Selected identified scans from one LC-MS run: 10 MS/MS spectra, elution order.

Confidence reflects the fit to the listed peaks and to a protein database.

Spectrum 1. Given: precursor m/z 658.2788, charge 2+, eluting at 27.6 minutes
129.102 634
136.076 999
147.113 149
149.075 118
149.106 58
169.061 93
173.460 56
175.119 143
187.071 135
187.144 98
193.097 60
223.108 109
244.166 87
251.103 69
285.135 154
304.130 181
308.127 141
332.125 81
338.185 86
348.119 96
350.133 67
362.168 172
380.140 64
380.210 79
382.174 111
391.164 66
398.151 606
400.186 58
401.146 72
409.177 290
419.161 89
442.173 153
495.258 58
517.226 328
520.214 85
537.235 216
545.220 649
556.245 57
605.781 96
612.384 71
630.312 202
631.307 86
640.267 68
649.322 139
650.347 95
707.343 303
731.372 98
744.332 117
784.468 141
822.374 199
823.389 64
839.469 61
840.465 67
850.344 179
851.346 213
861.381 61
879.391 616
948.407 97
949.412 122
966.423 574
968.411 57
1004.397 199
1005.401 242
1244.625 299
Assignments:
  129.102 y1-18
  136.076 Y immonium
  147.113 y1
  169.061 b2-18
  187.071 b2
  308.127 y2
  332.125 b3-18
  350.133 b3
  391.164 y3-18
  409.177 y3
  419.161 b4-18
  520.214 y4-17
  537.235 y4
  556.245 y10-18^2
  707.343 y6
  822.374 y7
  823.389 y7 isotope
  861.381 y8-18
  879.391 y8
  948.407 y9-18
  966.423 y9
Likeliest peptide: EGYSGDGIQTC[+58.0055]K (prob. 90%)
Protein: Stabilin-1 (Stab1, Q8R4Y4)
Residues: 1529-1540
Taxon: Mus musculus

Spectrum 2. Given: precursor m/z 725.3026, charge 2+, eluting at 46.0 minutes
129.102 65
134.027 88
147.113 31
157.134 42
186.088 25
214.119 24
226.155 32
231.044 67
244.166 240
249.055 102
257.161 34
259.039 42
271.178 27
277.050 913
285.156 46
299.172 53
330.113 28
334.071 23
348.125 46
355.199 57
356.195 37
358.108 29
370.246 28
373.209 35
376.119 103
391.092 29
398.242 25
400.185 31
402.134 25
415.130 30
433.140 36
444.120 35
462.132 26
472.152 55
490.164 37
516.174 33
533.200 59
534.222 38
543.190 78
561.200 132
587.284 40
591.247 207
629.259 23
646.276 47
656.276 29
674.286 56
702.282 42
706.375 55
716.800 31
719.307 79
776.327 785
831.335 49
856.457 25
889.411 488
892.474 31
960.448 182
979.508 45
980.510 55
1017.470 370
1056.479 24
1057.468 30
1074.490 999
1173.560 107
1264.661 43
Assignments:
  129.102 y1-18
  134.027 a1
  147.113 y1
  186.088 internal GQ
  214.119 internal VGG
  226.155 y2-18
  244.166 y2
  249.055 a2
  259.039 b2-18
  277.050 b2
  285.156 internal VGGA
  348.125 a3
  355.199 y3-18
  358.108 b3-18
  373.209 y3
  376.119 b3
  415.130 b4-18
  433.140 b4
  472.152 b5-18
  490.164 b5
  533.200 a6
  534.222 y4
  543.190 b6-18
  561.200 b6
  587.284 y12^2
  591.247 y5
  656.276 b7-18
  674.286 b7
  702.282 y6-17
  719.307 y6
  776.327 y7
  889.411 y8
  960.448 y9
  1017.470 y10
  1056.479 y11-18
  1057.468 y11-17
  1074.490 y11
  1173.560 y12
Likeliest peptide: C[+58.0055]DVGGALGQGC[+58.0055]EPK (prob. 90%)
Protein: Laminin subunit alpha-5 (Lama5, Q61001)
Residues: 836-849
Taxon: Mus musculus
Probably co-isolated: AIGGGLSSVGGGSSTIK, charge 2, m/z 724.39; its peaks: b4 299.172, b5 356.195, y8 706.375, b11 856.457, y10 892.474, y11 979.508

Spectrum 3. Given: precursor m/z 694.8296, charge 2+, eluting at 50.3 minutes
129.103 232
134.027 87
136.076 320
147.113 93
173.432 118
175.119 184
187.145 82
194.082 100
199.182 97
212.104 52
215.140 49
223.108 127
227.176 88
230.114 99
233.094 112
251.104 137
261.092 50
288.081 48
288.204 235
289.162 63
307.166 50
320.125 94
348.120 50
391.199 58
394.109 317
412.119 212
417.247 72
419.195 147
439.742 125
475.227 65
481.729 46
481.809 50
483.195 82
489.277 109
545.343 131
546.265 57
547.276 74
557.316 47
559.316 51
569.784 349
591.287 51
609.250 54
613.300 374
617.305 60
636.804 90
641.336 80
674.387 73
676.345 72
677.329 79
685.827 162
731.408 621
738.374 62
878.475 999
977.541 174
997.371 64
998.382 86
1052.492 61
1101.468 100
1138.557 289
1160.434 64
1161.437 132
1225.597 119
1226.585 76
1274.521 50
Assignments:
  136.076 Y immonium
  175.119 y1
  223.108 a2
  233.094 b2-18
  251.104 b2
  261.092 internal C[+58.0055]V
  288.204 y2
  348.120 internal SC[+58.0055]V
  394.109 b3-18
  412.119 b3
  417.247 y3
  439.742 y7^2
  489.277 y8^2
  545.343 y4
  569.784 y9^2
  613.300 y10^2
  674.387 y5
  685.827 precursor-18^2
  731.408 y6
  878.475 y7
  977.541 y8
  1101.468 b9
  1138.557 y9
  1225.597 y10
  1226.585 y10 isotope
Likeliest peptide: YSC[+58.0055]VFGEKELR (prob. 90%)
Protein: Embigin (Emb, P21995)
Residues: 143-153
Taxon: Mus musculus

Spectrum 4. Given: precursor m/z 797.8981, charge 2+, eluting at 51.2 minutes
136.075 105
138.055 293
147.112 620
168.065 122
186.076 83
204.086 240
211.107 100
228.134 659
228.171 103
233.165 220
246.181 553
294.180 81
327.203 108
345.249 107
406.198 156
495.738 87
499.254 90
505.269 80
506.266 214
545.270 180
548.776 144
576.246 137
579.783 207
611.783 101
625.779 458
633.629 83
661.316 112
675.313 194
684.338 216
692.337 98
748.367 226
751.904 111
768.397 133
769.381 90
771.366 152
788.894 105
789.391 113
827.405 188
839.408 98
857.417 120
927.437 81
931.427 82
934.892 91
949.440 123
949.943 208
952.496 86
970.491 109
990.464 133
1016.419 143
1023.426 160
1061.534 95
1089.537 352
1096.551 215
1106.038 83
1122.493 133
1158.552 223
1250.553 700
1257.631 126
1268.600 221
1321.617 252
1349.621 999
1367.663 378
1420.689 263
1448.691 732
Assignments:
  136.075 Y immonium
  147.112 y1
  211.107 b2-17
  228.134 b2
  228.171 y2-18
  246.181 y2
  327.203 b3
  345.249 y3
  495.738 b9^2
  499.254 b5
  506.266 y4
  545.270 b10^2
  548.776 y9^2
  625.779 b11^2
  675.313 b12^2
  684.338 y12^2
  748.367 y13^2
  768.397 y6
  788.894 precursor-18^2
  789.391 precursor-17^2
  827.405 b8
  990.464 b9
  1061.534 a10
  1089.537 b10
  1096.551 y9
  1250.553 b11
  1268.600 y11
  1321.617 a12
  1349.621 b12
  1367.663 y12
  1420.689 a13
  1448.691 b13
Likeliest peptide: VQVGDGRDYVC[+58.0055]VVK (prob. 90%)
Protein: Basal cell adhesion molecule (Bcam, Q9R069)
Residues: 108-121
Taxon: Mus musculus

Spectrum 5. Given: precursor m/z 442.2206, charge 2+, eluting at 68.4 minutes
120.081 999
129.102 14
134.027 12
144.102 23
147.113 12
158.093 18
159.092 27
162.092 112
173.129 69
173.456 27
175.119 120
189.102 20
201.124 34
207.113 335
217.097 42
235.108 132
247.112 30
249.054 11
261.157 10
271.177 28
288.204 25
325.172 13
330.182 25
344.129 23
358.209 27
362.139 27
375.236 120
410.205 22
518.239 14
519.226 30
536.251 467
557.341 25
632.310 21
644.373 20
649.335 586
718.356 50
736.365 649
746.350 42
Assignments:
  120.081 F immonium
  158.093 y1-17
  173.129 internal SL-28
  175.119 y1
  201.124 internal SL
  207.113 a2
  217.097 b2-18
  235.108 b2
  249.054 internal C[+58.0055]S
  271.177 y2-17
  288.204 y2
  325.172 y5^2
  330.182 b3-18
  344.129 internal SLC[+58.0055]-18
  358.209 y3-17
  362.139 internal SLC[+58.0055]
  375.236 y3
  518.239 y4-18
  519.226 y4-17
  536.251 y4
  632.310 y5-17
  649.335 y5
  718.356 y6-18
  736.365 y6
Likeliest peptide: FSLC[+58.0055]SIR (prob. 90%)
Protein: Disintegrin and metalloproteinase domain-containing protein 10 (Adam10, O35598)
Residues: 433-439
Taxon: Mus musculus

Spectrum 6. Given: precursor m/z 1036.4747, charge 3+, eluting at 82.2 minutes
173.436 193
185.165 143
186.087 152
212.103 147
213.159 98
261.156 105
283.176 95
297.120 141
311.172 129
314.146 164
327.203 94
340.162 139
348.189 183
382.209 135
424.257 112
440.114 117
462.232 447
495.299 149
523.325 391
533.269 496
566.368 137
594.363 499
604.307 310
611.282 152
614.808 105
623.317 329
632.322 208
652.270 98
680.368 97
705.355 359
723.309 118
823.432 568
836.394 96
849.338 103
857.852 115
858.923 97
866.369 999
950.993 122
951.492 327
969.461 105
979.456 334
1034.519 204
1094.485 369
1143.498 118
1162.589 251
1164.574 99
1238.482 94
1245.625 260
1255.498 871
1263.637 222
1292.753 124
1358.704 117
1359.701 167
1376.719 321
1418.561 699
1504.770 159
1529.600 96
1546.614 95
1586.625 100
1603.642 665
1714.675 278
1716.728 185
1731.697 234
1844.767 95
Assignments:
  185.165 a2
  186.087 internal QG
  212.103 internal PN
  213.159 b2
  261.156 y2
  311.172 internal VGGP
  314.146 internal QGQ
  327.203 b4
  340.162 internal PNQ
  348.189 y3
  382.209 internal PVAGG
  424.257 b5
  440.114 internal YC[+58.0055]D
  462.232 y4
  523.325 b6
  533.269 y5
  566.368 a7
  594.363 b7
  604.307 y6
  705.355 y7
  823.432 b10
  849.338 y8-17
  866.369 y8
  979.456 y9
  1094.485 y10
  1162.589 b13
  1245.625 b14-18
  1255.498 y11
  1263.637 b14
  1358.704 b15-18
  1359.701 b15-17
  1376.719 b15
  1418.561 y12
  1504.770 b16
  1529.600 y13-17
  1546.614 y13
  1586.625 y14-17
  1603.642 y14
  1714.675 y15-17
  1731.697 y15
Likeliest peptide: LVGGPVAGGDPNQTIQGQYC[+58.0055]DIC[+58.0055]TAANSNK (prob. 90%)
Protein: Laminin subunit alpha-5 (Lama5, Q61001)
Residues: 89-118
Taxon: Mus musculus

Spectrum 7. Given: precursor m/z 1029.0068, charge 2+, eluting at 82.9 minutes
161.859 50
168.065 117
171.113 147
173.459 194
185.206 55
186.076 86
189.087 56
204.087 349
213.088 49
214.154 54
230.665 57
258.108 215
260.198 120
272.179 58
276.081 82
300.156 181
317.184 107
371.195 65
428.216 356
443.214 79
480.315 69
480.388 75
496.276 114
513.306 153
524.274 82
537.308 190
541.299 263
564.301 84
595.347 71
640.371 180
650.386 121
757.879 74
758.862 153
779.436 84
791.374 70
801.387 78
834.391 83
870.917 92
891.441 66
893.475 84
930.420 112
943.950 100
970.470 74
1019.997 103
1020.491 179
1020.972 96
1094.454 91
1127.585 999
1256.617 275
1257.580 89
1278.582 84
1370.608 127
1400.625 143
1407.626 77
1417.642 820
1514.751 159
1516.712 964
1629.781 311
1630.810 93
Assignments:
  171.113 b2
  258.108 internal EQ
  260.198 y2
  300.156 b3
  371.195 internal LEQ
  428.216 b4
  513.306 a5
  524.274 b5-17
  537.308 y4
  541.299 b5
  564.301 y9^2
  640.371 b6
  650.386 y5
  758.862 y12^2
  779.436 y6
  801.387 b7
  870.917 y14-17^2
  893.475 y7
  930.420 b8
  943.950 y15^2
  1019.997 precursor-18^2
  1020.491 precursor-17^2
  1127.585 y9
  1256.617 y10
  1278.582 b11
  1400.625 y11-17
  1407.626 b12
  1417.642 y11
  1516.712 y12
  1629.781 y13
  1630.810 y13 isotope
Likeliest peptide: GLEQIVC[+58.0055]EPHNEINYLK (prob. 90%)

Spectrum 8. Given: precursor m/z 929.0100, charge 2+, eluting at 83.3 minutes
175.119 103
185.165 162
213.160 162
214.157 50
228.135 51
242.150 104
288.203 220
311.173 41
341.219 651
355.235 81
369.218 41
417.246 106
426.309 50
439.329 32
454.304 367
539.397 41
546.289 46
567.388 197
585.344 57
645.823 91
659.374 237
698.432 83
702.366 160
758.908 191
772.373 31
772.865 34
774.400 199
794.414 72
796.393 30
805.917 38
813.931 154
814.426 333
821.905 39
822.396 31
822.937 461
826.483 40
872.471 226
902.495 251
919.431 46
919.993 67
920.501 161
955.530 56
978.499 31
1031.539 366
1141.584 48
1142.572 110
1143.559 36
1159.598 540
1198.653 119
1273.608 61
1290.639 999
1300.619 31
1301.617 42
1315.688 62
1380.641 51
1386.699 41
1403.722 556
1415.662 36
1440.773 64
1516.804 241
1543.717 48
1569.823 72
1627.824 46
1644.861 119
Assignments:
  175.119 y1
  185.165 a2
  213.160 b2
  214.157 internal QL-28
  228.135 internal VQ
  242.150 internal QL
  288.203 y2
  341.219 b3
  355.235 internal QLL
  417.246 y3
  426.309 a4
  454.304 b4
  539.397 a5
  546.289 y4
  567.388 b5
  645.823 y10^2
  659.374 y5
  698.432 b6
  702.366 y11^2
  758.908 y12^2
  774.400 y6
  813.931 y13-18^2
  814.426 y13-17^2
  822.937 y13^2
  826.483 b7
  872.471 y14^2
  902.495 y7
  920.501 precursor-17^2
  955.530 b8
  1031.539 y8
  1141.584 y9-18
  1142.572 y9-17
  1143.559 y9-17 isotope
  1159.598 y9
  1198.653 b10
  1273.608 y10-17
  1290.639 y10
  1386.699 y11-17
  1403.722 y11
  1440.773 b12
  1516.804 y12
  1569.823 b13
  1644.861 y13
Likeliest peptide: IVQLLMQEKDLEEIR (prob. 99%)
PTMs: none
Chemical formula: C81H141N21O26S
Monoisotopic mass: 1856.0077 Da
Mass error: -1.2 ppm
Protein: 3 beta-hydroxysteroid dehydrogenase/Delta 5-->4-isomerase type 6 (Hsd3b6, O35469)
Residues: 19-33
Taxon: Mus musculus

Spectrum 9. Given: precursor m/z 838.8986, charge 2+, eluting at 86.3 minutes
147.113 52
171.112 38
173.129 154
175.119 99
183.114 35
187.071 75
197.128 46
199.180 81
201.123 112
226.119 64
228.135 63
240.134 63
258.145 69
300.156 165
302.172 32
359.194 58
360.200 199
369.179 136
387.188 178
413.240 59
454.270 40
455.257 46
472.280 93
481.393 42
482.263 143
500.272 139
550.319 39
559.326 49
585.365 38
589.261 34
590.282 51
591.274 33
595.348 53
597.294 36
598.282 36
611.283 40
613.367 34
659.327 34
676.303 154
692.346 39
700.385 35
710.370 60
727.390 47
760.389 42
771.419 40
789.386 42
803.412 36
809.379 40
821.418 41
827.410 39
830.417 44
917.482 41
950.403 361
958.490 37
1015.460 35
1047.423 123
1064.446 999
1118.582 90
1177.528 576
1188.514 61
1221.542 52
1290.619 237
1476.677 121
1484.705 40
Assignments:
  171.112 internal LG
  173.129 a2
  175.119 y1
  183.114 b2-18
  187.071 internal GE
  201.123 b2
  228.135 internal IN
  240.134 b3-18
  258.145 b3
  300.156 internal LGE
  359.194 a4
  360.200 y3
  369.179 b4-18
  387.188 b4
  413.240 internal LGEL
  472.280 a5
  482.263 b5-18
  500.272 b5
  595.348 b6-18
  676.303 y6
  710.370 b7-17
  950.403 y8
  1047.423 y9-17
  1064.446 y9
  1177.528 y10
  1290.619 y11
  1476.677 y13
Likeliest peptide: SLGELINIC[+58.0055]SNDGQR (prob. 90%)
Protein: ATP-binding cassette sub-family C member 5 (Abcc5, Q9R1X5)
Residues: 272-286
Taxon: Mus musculus

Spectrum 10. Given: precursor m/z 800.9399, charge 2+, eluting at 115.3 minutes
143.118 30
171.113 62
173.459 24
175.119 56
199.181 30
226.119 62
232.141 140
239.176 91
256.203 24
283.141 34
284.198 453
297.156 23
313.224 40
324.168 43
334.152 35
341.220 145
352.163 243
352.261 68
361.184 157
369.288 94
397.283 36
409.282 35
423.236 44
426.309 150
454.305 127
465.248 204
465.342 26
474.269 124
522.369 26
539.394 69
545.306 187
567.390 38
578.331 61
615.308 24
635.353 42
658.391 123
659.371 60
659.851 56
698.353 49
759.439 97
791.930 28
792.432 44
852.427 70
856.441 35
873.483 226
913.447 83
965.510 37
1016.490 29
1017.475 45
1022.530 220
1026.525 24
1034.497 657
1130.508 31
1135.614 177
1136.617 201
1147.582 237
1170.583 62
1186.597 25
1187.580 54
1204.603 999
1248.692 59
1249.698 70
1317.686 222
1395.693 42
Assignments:
  143.118 a2
  171.113 b2
  175.119 y1
  232.141 y2
  256.203 a3
  284.198 b3
  341.220 internal GILG
  361.184 y3
  369.288 a4
  397.283 b4
  426.309 a5
  454.305 b5
  474.269 y4
  539.394 a6
  545.306 y5
  567.390 b6
  658.391 y6
  759.439 y7
  791.930 precursor-18^2
  792.432 precursor-17^2
  873.483 y8
  1016.490 y9-18
  1017.475 y9-17
  1034.497 y9
  1147.582 y10
  1186.597 y11-18
  1187.580 y11-17
  1204.603 y11
  1317.686 y12
Likeliest peptide: LGILGLC[+58.0055]NTLAIEGR (prob. 90%)
Protein: Peroxisomal multifunctional enzyme type 2 (Hsd17b4, P51660)
Residues: 169-183
Taxon: Mus musculus

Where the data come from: The sample was sourced from Mus musculus. Digestion of the proteins employed trypsin. Instrument of acquisition: Orbitrap Fusion.